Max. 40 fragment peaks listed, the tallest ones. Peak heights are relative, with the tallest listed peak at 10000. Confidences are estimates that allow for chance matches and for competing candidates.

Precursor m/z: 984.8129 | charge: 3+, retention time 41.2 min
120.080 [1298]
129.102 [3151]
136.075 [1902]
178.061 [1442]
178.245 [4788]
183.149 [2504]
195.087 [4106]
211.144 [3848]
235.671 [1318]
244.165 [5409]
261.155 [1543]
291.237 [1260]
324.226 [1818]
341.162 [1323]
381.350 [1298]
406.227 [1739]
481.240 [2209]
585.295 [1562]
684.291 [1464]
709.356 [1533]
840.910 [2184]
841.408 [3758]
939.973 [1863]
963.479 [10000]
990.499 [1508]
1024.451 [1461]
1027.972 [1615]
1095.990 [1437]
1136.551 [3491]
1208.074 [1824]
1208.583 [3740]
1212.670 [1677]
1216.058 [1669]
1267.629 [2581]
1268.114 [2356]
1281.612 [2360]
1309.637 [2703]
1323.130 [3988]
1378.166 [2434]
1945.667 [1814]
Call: TREQC[Carbamidomethyl]GPALRPIEGDVVTYEE[Methyl]FM[Oxidation]PK
Assignment confidence: 0.35
Ions assigned:
120.080 [1298] (imm. F)
129.102 [3151] (y1-H2O)
136.075 [1902] (imm. Y)
178.061 [1442] (unknown)
178.245 [4788] (unknown)
183.149 [2504] (unknown)
195.087 [4106] (unknown)
211.144 [3848] (unknown)
235.671 [1318] (unknown)
244.165 [5409] (y2)
261.155 [1543] (unknown)
291.237 [1260] (unknown)
324.226 [1818] (unknown)
341.162 [1323] (y5++)
381.350 [1298] (unknown)
406.227 [1739] (unknown)
481.240 [2209] (unknown)
585.295 [1562] (b10++)
684.291 [1464] (unknown)
709.356 [1533] (unknown)
840.910 [2184] (b15++)
841.408 [3758] (b15++ M+1)
939.973 [1863] (b17++)
963.479 [10000] (p-CH4SO+++)
990.499 [1508] (b18++)
1024.451 [1461] (unknown)
1027.972 [1615] (unknown)
1095.990 [1437] (unknown)
1136.551 [3491] (b20++)
1208.074 [1824] (b21++)
1208.583 [3740] (b21++ M+1)
1212.670 [1677] (unknown)
1216.058 [1669] (unknown)
1267.629 [2581] (unknown)
1268.114 [2356] (unknown)
1281.612 [2360] (b22++)
1309.637 [2703] (unknown)
1323.130 [3988] (unknown)
1378.166 [2434] (unknown)
1945.667 [1814] (unknown)

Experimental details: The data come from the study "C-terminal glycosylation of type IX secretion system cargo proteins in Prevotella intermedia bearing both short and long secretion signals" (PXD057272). Sample: Prevotella intermedia ATCC 25611 = DSM 20706. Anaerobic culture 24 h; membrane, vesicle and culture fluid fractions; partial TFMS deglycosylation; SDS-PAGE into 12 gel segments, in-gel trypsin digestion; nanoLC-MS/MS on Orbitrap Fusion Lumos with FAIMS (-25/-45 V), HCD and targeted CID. Sample details: strain: ATCC 25611; medium: brain-heart infusion and tryptic soy broth with hemin, vitamin K and cysteine; time: 24 h growth. Digestion protease: trypsin. The spectra come from Orbitrap Fusion Lumos, and fragmentation was by HCD.